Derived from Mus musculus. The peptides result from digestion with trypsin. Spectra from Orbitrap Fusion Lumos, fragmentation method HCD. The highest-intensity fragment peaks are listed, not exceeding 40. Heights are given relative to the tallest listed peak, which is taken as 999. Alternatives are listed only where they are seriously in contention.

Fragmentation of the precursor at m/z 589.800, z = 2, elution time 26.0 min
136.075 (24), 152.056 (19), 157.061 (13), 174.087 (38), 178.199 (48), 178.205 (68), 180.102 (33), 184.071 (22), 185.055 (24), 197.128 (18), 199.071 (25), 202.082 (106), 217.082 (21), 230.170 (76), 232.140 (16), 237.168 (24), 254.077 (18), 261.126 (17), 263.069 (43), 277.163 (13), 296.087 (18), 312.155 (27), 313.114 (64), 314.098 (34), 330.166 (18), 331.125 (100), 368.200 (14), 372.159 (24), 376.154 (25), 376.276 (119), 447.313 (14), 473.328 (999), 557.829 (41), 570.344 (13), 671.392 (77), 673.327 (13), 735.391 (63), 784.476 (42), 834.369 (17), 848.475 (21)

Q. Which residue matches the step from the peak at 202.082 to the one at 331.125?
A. Measured gap 129.043 versus residue mass 129.043: a match to glutamate (E).

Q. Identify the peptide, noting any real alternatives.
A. {"NSELM(+15.99)DPK(+229.16)": "near certain"}

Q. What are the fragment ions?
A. a_2 at 174.09; b_2-H2O at 184.07; b_2-NH3 at 185.06; int(SE-H2O) at 199.07; b_2 at 202.08; int(SE) at 217.08; tag ion at 230.17; int(LM(+15.99)) at 261.13; int(M(+15.99)D) at 263.07; int(SEL-H2O) at 312.16; b_3-H2O at 313.11; b_3-NH3 at 314.10; int(SEL) at 330.17; b_3 at 331.13; y_4++ at 368.20; int(LM(+15.99)D) at 376.15; y_1 at 376.28; y_2 at 473.33; y_3-H2O at 570.34; y_4-CH4SO at 671.39; y_4 at 735.39; y_5-CH4SO at 784.48; y_5 at 848.48

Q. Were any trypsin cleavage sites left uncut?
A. Count: 0.

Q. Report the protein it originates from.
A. Golgi apparatus protein 1 (Glg1, Q61543), residues 905 to 912.

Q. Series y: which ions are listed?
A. y1, y2, y4 and y5.